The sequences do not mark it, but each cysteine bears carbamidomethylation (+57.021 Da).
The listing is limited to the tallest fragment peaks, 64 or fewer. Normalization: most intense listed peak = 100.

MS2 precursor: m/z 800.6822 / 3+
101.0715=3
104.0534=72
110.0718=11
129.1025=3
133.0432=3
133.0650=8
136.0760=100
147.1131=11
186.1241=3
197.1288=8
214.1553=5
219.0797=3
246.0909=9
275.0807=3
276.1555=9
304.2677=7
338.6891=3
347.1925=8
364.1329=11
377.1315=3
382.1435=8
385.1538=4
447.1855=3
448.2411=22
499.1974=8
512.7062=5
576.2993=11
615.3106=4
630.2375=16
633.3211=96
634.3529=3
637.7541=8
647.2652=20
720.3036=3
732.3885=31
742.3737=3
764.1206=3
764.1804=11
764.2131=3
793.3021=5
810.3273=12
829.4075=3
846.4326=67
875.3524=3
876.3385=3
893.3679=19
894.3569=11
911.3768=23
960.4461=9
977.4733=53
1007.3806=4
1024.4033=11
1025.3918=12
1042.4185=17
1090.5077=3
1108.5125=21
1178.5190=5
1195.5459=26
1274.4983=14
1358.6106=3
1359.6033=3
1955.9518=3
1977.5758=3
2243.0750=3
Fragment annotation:
101.0715 → a1
104.0534 → imm. M
129.1025 → y1-H2O
133.0432 → imm. C(cam)
136.0760 → imm. Y
147.1131 → y1
214.1553 → a2
219.0797 → int(SM)
246.0909 → int(NM)
275.0807 → int(CN)
276.1555 → y2
347.1925 → y3
364.1329 → int(MYS-H2O)
377.1315 → int(MMN)
382.1435 → int(MYS)
385.1538 → b3-NH3
448.2411 → y4
499.1974 → b4-NH3
576.2993 → y5
615.3106 → y6-H2O
630.2375 → b5-NH3
633.3211 → y6
647.2652 → b5
732.3885 → y7
793.3021 → b6-NH3
810.3273 → b6
829.4075 → y8-NH3
846.4326 → y8
893.3679 → b7-H2O
894.3569 → b7-NH3
911.3768 → b7
960.4461 → y9-NH3
977.4733 → y9
1024.4033 → b8-H2O
1025.3918 → b8-NH3
1042.4185 → b8
1090.5077 → y10-H2O
1108.5125 → y10
1178.5190 → y11-NH3
1195.5459 → y11
1274.4983 → b10-H2O
1358.6106 → y12
1359.6033 → y12 iso1
Candidate: QICNMYTMYSMMNVGQTAEK
Certainty: very high
Backbone bonds with an ion: 15 of 19
Species: Homo sapiens
Precursor neutral mass: 2399.025 Da
Order not shown by the fragments: Q1-M5

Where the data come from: Species sampled: Homo sapiens. Experimental condition: strain: U2OS; material: cells; extract: SUMO-modified peptides enriched; method: Q Exactive HF, fractionated; fraction: fraction 5. Digestion enzyme: trypsin. Fragmentation used: HCD.